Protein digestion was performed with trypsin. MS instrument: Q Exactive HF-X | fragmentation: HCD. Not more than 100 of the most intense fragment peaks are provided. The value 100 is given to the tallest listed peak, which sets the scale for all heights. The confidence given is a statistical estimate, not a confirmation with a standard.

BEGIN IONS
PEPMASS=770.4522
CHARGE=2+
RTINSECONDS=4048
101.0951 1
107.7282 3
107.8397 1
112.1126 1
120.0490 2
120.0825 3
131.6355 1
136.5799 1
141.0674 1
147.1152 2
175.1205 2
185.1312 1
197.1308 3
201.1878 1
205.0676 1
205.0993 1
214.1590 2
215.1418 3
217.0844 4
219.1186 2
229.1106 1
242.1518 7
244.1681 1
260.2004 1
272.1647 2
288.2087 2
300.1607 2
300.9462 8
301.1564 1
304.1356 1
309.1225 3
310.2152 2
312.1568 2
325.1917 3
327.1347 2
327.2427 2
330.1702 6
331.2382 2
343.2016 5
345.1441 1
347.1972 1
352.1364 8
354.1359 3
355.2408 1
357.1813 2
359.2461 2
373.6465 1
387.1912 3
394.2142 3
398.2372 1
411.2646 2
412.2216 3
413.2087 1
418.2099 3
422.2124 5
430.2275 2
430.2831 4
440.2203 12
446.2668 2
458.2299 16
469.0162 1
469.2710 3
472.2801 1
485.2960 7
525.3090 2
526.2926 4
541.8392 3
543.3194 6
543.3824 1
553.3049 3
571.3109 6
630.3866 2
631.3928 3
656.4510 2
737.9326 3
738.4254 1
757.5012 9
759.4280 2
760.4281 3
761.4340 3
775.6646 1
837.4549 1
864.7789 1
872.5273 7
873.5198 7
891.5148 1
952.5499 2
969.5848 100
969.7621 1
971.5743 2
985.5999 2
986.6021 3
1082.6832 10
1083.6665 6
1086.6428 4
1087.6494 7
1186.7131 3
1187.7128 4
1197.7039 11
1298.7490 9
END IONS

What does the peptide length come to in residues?
The peptide has 15 residues.

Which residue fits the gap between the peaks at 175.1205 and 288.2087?
A gap of 113.0882 fits leucine or isoleucine (L/I), residue mass 113.0841.

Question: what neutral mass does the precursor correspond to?
(m/z − 1.00728) × 2 = 1538.890 Da.

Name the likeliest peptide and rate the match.
AGITDLPDTLLAAIR (0.99)

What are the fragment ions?
969.5848 -> y9, 458.2299 -> b5, 440.2203 -> b5-18, 1197.7039 -> y11, 1082.6832 -> y10, 1298.7490 -> y12, 757.5012 -> y7, 242.1518 -> b3, 485.2960 -> y9^2+, 872.5273 -> y8, 571.3109 -> b6, 543.3194 -> a6, 330.1702 -> internal ITD, 343.2016 -> b4, 217.0844 -> internal TD, 430.2831 -> y4, 553.3049 -> b6-18, 761.4340 -> prec-18^2+, 325.1917 -> b4-18, 541.8392 -> y10^2+, 215.1418 -> internal IT, 387.1912 -> internal GITD, 197.1308 -> internal IT-18, 175.1205 -> y1, 288.2087 -> y2, 272.1647 -> internal GIT, 359.2461 -> y3, 312.1568 -> internal ITD-18, 656.4510 -> y6, 214.1590 -> a3, 952.5499 -> y9-17, 185.1312 -> internal LA
Likely also present: FGM(+15.99)VTILEALDALK [z=2] - 147.1152 -> y1, 205.0993 -> b2, 260.2004 -> y2, 331.2382 -> y3, 352.1364 -> b3, 446.2668 -> y4, 630.3866 -> y6, 985.5999 -> y9